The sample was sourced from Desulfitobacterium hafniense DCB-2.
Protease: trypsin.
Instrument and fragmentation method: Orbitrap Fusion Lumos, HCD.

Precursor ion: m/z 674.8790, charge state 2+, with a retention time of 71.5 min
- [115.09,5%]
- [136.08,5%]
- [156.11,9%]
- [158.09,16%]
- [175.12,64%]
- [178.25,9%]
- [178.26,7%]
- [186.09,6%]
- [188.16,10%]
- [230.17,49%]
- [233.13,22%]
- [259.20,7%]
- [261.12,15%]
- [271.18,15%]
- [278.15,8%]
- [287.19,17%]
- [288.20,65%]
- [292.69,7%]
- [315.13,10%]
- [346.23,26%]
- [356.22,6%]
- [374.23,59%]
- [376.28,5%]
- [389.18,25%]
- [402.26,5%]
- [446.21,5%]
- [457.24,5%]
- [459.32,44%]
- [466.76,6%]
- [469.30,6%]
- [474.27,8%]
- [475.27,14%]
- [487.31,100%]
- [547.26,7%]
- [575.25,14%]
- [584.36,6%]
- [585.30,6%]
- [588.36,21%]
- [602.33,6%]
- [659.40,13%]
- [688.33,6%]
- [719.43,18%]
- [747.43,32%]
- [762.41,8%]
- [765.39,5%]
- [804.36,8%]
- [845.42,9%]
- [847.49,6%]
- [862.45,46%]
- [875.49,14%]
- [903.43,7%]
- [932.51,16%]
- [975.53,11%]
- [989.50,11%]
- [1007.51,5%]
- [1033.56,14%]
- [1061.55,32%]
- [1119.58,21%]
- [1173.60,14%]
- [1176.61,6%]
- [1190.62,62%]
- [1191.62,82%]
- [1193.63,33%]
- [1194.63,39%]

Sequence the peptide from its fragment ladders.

From precursor m/z 674.8790 and charge 2+, the neutral mass comes to 1347.743 Da.

The y series goes from the C-terminus, and its starting value is water plus a proton (19.018):
y1 175.12: +156.10 = R
y2 288.20: +113.08 = L/I
y? 474.27: +186.07 = tentatively W, or A + D, or E + G, order unknown
y? 602.33: +128.06 = Q
y? 765.39: +163.06 = Y
y? 862.45: +97.06 = P
y? 975.53: +113.08 = L/I
What is left from the last y ion to MH+: 373.22 = tentatively G + S, after taking off the terminal +229.16, order unknown

b ions in order from the N-terminus, measured from a proton (1.007):
b1 287.19: +286.18 = G with the terminal +229.16
b2 374.23: +87.04 = S
b3 487.31: +113.08 = L/I
b4 584.36: +97.05 = P
b5 747.43: +163.07 = Y
b6 875.49: +128.06 = Q
b7 932.51: +57.02 = G
b8 1061.55: +129.04 = E
MH+ - H2O - last b ion: 269.19 = tentatively L/I + R, order unknown

For the matched peptide, [TMT6plex]-GSLPYQGEIR, the calculated mass is 1347.735 Da. The steps do not tell L from I, so the letters chosen there are not shown by the ladders.

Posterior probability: 99%
What each peak is: 136.08 (Y immonium), 158.09 (y1-NH3), 175.12 (y1), 186.09 (internal QG), 230.17 (tag ion), 233.13 (internal PY-CO), 259.20 (a1), 261.12 (internal PY), 271.18 (y2-NH3), 287.19 (b1), 288.20 (y2), 315.13 (internal QGE), 346.23 (a2), 356.22 (b2-H2O), 374.23 (b2), 389.18 (internal PYQ), 446.21 (internal PYQG), 457.24 (y4-NH3), 459.32 (a3), 469.30 (b3-H2O), 474.27 (y4), 487.31 (b3), 575.25 (internal PYQGE), 584.36 (b4), 585.30 (y5-NH3), 602.33 (y5), 688.33 (internal PYQGEI), 719.43 (a5), 747.43 (b5), 765.39 (y6), 845.42 (y7-NH3), 847.49 (a6), 862.45 (y7), 875.49 (b6), 932.51 (b7), 975.53 (y8), 1033.56 (a8), 1061.55 (b8)